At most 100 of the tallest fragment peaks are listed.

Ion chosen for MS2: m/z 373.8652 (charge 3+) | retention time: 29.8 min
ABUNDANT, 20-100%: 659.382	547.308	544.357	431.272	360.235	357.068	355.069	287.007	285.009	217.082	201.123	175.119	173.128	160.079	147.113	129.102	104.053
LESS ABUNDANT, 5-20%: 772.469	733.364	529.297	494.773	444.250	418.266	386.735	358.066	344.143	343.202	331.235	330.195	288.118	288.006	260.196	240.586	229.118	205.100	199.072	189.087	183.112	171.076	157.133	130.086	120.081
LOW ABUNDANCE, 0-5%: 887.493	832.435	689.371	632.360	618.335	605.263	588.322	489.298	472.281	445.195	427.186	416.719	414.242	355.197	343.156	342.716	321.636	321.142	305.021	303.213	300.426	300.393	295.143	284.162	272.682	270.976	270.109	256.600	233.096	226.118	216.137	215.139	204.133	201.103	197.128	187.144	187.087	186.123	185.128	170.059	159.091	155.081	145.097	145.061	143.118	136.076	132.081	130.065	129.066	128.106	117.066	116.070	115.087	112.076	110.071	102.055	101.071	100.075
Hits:
* AVFILDNDGR, probability 60%
* other, probability 40%
Observed mass: 1118.574 Da
Annotated peaks:
m/z 659.38: b6
m/z 431.27: b4
m/z 175.12: y1
m/z 544.36: b5
m/z 120.08: immonium F
m/z 143.12: a2

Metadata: The sample was sourced from Mus musculus. Conditions of this sample: material: primary hepatocytes; genotype: overexpression of human CHCHD2 (adenovirus); extract: co-immunoprecipitation eluate. Proteolytic enzyme: trypsin. Spectra from Q Exactive HF.